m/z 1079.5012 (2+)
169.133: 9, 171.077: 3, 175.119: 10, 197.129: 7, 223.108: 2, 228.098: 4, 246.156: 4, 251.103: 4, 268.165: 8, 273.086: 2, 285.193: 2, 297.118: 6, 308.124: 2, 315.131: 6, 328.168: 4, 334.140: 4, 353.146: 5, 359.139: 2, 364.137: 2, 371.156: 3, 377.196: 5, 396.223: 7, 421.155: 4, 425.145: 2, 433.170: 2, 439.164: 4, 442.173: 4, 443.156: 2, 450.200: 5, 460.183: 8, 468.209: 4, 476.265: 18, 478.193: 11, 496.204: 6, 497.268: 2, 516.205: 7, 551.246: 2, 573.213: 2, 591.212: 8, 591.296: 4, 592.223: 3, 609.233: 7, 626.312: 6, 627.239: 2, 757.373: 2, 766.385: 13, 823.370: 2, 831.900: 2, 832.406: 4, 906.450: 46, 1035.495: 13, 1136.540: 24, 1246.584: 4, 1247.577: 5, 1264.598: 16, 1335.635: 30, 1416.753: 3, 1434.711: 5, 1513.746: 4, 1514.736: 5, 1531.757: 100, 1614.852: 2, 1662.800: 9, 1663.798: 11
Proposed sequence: GSTSYMPVAQTEPFADVMAR, probability 0.99
Elemental formula: C93H144N24O31S2
Theoretical neutral mass: 2156.9871 Da
Cleavages seen: 13 of 19
Protein: Cytochrome c (MXAN_5402, Q1D1C4)
Residues: 34-53
Protein's organism: Myxococcus xanthus
Matched peaks: 169.133 internal-PV-28, 175.119 y(1), 197.129 internal-PV, 223.108 internal-SY-28, 228.098 b(3)-18, 246.156 y(2), 251.103 internal-SY, 268.165 internal-PVA, 315.131 b(4)-18, 328.168 internal-MPV, 334.140 internal-FAD, 377.196 y(3), 396.223 internal-PVAQ, 468.209 a(5), 476.265 y(4), 478.193 b(5)-18, 496.204 b(5), 591.296 y(5), 609.233 b(6)-18, 626.312 internal-PVAQTE, 627.239 b(6), 757.373 y(14)-18^2+, 766.385 y(14)^2+, 823.370 b(8), 831.900 y(15)^2+, 832.406 y(15)^2+ iso1, 906.450 y(8), 1035.495 y(9), 1136.540 y(10), 1246.584 y(11)-18, 1247.577 y(11)-17, 1264.598 y(11), 1335.635 y(12), 1434.711 y(13), 1513.746 y(14)-18, 1514.736 y(14)-17, 1531.757 y(14), 1662.800 y(15), 1663.798 y(15) iso1

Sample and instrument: Sample species: Myxococcus xanthus DK 1622. Experimental condition: strain: DK1622 derivative. Proteins were subjected to digestion with trypsin. Measurements were performed with Q Exactive as the instrument.